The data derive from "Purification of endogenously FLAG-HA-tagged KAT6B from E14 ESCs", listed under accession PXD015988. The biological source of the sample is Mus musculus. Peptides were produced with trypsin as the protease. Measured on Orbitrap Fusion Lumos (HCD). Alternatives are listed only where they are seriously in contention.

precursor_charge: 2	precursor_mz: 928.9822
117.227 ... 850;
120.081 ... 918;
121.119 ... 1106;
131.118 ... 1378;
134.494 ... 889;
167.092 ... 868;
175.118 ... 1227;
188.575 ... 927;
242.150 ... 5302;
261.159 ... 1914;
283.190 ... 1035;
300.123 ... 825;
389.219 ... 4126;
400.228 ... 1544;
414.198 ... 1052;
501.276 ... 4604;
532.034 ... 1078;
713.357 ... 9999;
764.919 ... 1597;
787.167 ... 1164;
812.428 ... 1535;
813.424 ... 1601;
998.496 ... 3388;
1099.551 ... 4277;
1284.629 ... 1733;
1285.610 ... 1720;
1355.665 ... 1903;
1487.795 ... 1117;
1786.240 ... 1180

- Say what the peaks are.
  175.118 [y1 +R] | 400.228 [y3 +PQ] | 501.276 [y4 +T] | 713.357 [y6 +PD] | 812.428 [y7 +V] | 998.496 [y8 +W] | 1099.551 [y9 +T] | 1284.629 [y11 +GQ] | 1355.665 [y12 +A] | 242.150 [b2 +LQ] | 389.219 [b3 +F] | 261.159 [int FL] | 120.081 [F immonium] | 813.424 [y7 iso1]

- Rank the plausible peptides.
  LQFLAGQTWVPDTPQR (confident, 99%)

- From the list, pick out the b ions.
  b2 and b3.

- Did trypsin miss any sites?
  It has none.

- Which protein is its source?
  Developmental pluripotency-associated protein 2 (Dppa2, Q9CWH0), residues 232 to 247.